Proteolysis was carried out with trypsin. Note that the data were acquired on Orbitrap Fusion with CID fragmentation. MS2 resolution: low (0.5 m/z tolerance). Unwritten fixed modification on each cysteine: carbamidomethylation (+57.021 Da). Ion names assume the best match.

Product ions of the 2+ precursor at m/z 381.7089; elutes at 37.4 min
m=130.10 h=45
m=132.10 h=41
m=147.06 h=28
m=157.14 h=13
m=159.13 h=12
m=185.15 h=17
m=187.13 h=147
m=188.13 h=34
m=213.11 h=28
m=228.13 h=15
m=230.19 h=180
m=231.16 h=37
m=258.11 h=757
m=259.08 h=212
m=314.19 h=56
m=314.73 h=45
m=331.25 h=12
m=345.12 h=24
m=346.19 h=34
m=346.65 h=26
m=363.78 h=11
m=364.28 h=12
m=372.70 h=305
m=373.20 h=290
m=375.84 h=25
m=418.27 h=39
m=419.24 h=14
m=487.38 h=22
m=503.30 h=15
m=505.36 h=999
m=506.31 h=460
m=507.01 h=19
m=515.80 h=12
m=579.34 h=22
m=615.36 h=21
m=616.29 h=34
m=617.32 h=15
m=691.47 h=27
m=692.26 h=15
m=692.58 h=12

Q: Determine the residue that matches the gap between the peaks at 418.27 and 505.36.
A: The step is 87.09; serine (S) has residue mass 87.03 and matches it.

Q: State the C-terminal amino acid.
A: The residue is lysine (K).

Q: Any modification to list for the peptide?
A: No, nothing to report.

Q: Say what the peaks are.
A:
147.06	y1+
331.25	y3+
418.27	y4+
505.36	y5+
691.47	y6+
346.19	y6++
258.11	b2+
345.12	b3+
616.29	b6+
130.10	y1-NH3+
314.19	y3-NH3+
487.38	y5-H2O+
230.19	a2+
372.70	precursor-H2O++
159.13	imm(W)
419.24	y4+ isotope
506.31	y5+ isotope
617.32	b6+ isotope

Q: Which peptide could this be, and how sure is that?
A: AWSSAIK (confidence 0.99)

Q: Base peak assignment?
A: The peak at m/z 505.36 belongs to y5+, i.e. the last 5 residues (SSAIK), charge 1+.

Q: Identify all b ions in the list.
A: b2, b3 and b6.